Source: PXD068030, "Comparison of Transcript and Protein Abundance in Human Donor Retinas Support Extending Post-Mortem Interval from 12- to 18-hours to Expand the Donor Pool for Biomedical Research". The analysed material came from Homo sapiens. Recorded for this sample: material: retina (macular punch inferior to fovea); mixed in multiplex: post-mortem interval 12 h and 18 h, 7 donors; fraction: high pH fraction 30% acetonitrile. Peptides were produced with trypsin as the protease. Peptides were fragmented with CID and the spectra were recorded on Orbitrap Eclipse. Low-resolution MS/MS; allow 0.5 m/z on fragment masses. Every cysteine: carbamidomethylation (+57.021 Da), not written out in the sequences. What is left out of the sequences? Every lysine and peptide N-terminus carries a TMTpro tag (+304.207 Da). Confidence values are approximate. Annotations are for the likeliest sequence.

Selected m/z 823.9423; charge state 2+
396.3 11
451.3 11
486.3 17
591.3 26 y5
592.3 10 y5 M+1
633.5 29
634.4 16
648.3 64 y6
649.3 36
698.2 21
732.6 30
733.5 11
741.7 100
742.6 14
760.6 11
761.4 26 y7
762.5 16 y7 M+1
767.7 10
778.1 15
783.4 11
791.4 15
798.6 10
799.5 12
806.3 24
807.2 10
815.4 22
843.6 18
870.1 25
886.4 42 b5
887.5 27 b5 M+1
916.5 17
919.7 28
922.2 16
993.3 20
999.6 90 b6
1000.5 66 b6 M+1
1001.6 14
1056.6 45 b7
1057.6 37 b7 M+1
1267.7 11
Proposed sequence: YFAEALGPLQSF
Confidence in the match: 85%
Close rivals: nothing close
Calculated monoisotopic mass: 1645.8676 Da | Precursor error: +1.5 ppm | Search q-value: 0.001 | Order not shown by the fragments: Y1-A5, P8-F12